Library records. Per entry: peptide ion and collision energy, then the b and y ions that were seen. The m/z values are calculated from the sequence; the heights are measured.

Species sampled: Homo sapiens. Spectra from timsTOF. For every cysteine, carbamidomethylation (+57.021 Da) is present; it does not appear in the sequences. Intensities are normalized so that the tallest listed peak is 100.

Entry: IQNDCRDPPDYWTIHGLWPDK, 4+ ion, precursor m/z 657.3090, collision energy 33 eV
242.1499 [92] "b2"
358.1923 [33] "y6 2+"
359.1925 [86] "y3"
426.7218 [100] "y7 2+"
451.6929 [54] "b7 2+"
471.2198 [38] "b4"
483.2638 [81] "y8 2+"
545.2719 [19] "y4"
606.2591 [65] "b10 2+"
626.8273 [42] "y10 2+"
631.2504 [54] "b5"
658.3559 [18] "y5"
708.3589 [50] "y11 2+"
715.3774 [48] "y6"
765.8724 [28] "y12 2+"
814.3988 [44] "y13 2+"
852.4363 [49] "y7"
862.9252 [17] "y14 2+"
902.3785 [14] "b7"
965.5203 [35] "y8"
984.9365 [54] "b16 2+"
1041.4785 [74] "b17 2+"
1066.5680 [10] "y9"
1078.5045 [27] "y17 2+"
1211.5110 [22] "b10"
1252.6473 [32] "y10"
1374.5743 [27] "b11"

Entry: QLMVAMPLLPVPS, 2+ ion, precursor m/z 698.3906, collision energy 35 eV
399.2238 [87] "y4"
472.2588 [93] "b4"
512.3079 [54] "y5"
543.2960 [95] "b5"
625.3920 [79] "y6"
674.3364 [57] "b6"
722.4447 [61] "y7"
771.3892 [73] "b7"
884.4733 [58] "b8"
997.5573 [100] "b9"
1094.6101 [21] "b10"
1193.6785 [44] "b11"

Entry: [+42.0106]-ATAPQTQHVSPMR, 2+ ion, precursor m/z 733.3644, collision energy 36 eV
403.2122 [60] "y3"
490.2442 [54] "y4"
589.3126 [25] "y5"
726.3716 [100] "y6"
854.4301 [36] "y7"
877.4163 [46] "b8"
955.4778 [31] "y8"
976.4847 [39] "b9"
1063.5167 [27] "b10"
1083.5364 [28] "y9"
1160.5695 [42] "b11"
1180.5891 [26] "y10"

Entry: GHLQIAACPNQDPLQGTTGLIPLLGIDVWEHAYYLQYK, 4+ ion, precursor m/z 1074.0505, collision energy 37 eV
436.2303 [40] "b4"
549.3143 [37] "b5"
653.3038 [56] "b12 2+"
691.3886 [45] "b7"
758.3723 [58] "b14 2+"
822.4016 [17] "b15 2+"
850.9123 [52] "b16 2+"
851.4193 [32] "b8"
877.4454 [22] "y6"
901.4362 [50] "b17 2+"
951.9600 [61] "b18 2+"
980.4707 [39] "b19 2+"
1037.0127 [28] "b20 2+"
1054.5463 [59] "y17 2+"
1093.5548 [25] "b21 2+"
1111.0883 [42] "y18 2+"
1167.6302 [29] "y19 2+"
1190.5735 [30] "b11"
1196.1410 [100] "y20 2+"
1297.1887 [61] "y22 2+"
1305.6005 [33] "b12"
1325.6995 [81] "y23 2+"
1389.7288 [35] "y24 2+"

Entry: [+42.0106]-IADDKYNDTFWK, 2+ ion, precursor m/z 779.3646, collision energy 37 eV
333.1921 [36] "y2"
342.1660 [100] "b3"
457.1929 [29] "b4"
480.2605 [33] "y3"
581.3082 [60] "y4"
585.2878 [54] "b5"
696.3351 [46] "y5"
810.3781 [41] "y6"
862.3941 [20] "b7"
973.4414 [34] "y7"
977.4211 [22] "b8"
1101.5364 [24] "y8"
1216.5634 [24] "y9"
1225.5371 [30] "b10"
1331.5902 [21] "y10"
1411.6165 [17] "b11"

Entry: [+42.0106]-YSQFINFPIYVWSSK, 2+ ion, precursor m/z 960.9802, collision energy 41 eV
293.1132 [41] "b2"
321.1768 [28] "y3"
421.1718 [58] "b3"
507.2562 [100] "y4"
568.2402 [47] "b4"
606.3246 [55] "y5"
681.3243 [64] "b5"
769.3879 [29] "y6"
795.3672 [65] "b6"
942.4356 [84] "b7"
979.5247 [41] "y8"
1126.5931 [24] "y9"
1240.6361 [22] "y10"
1353.7201 [20] "y11"
1500.7886 [21] "y12"

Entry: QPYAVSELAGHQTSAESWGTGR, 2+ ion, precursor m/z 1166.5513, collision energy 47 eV
663.3209 [100] "y6"
888.4462 [90] "b8"
959.4833 [75] "b9"
1016.5048 [75] "b10"
1179.5389 [45] "y11"

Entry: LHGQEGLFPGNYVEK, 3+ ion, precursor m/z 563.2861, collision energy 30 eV
276.1554 [42] "y2"
283.1401 [30] "b5 2+"
308.1717 [23] "b3"
368.1928 [49] "b7 2+"
375.2238 [43] "y3"
403.7058 [53] "y7 2+"
436.2303 [14] "b4"
477.2400 [73] "y8 2+"
538.2872 [11] "y4"
565.2729 [43] "b5"
622.2944 [100] "b6"
652.3301 [12] "y5"
709.3515 [42] "y6"
719.3541 [20] "y13 2+"
735.3784 [74] "b7"
771.3728 [22] "b14 2+"
806.4043 [60] "y7"
882.4468 [24] "b8"
953.4727 [22] "y8"
1150.5640 [22] "b11"

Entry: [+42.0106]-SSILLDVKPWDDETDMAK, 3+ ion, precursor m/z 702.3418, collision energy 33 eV
443.2500 [46] "b4"
556.3341 [26] "b5"
604.2504 [44] "y10 2+"
668.2979 [81] "y11 2+"
671.3610 [37] "b6"
717.8321 [76] "y12 2+"
775.3456 [100] "y13 2+"
809.3345 [14] "y7"
831.8876 [47] "y14 2+"
888.4296 [40] "y15 2+"
924.3615 [43] "y8"
944.9717 [73] "y16 2+"
1207.4935 [35] "y10"

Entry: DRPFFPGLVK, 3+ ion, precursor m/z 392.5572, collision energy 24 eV
246.1812 [17] "y2"
257.1734 [40] "y5 2+"
272.1353 [20] "b2"
369.1881 [10] "b3"
404.2418 [19] "y7 2+"
416.2867 [33] "y4"
513.3395 [31] "y5"
515.2795 [9] "b9 2+"
516.2565 [100] "b4"
660.4079 [16] "y6"
663.3250 [20] "b5"
817.3992 [23] "b7"

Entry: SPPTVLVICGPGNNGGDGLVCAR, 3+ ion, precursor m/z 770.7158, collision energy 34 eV
246.1561 [29] "y2"
282.1448 [24] "b3"
383.1925 [33] "b4"
406.1867 [56] "y3"
482.2609 [53] "b5"
505.2551 [74] "y4"
566.7618 [26] "y11 2+"
595.3450 [100] "b6"
618.3392 [26] "y5"
643.7990 [36] "y13 2+"
672.3097 [33] "y14 2+"
675.3607 [63] "y6"
694.4134 [92] "b7"
752.3250 [29] "y15 2+"
790.3876 [20] "y7"
807.4975 [46] "b8"
808.8670 [69] "y16 2+"
847.4091 [21] "y8"
858.4012 [19] "y17 2+"
904.4305 [33] "y9"
914.9433 [25] "y18 2+"
964.4775 [48] "y19 2+"
967.5281 [25] "b9"
1015.0013 [22] "y20 2+"
1018.4734 [14] "y10"
1024.5496 [22] "b10"
1063.5277 [38] "y21 2+"
1132.5164 [9] "y11"
1178.6238 [28] "b12"
1189.5378 [50] "y12"
1286.5906 [18] "y13"
1292.6667 [14] "b13"
1343.6121 [20] "y14"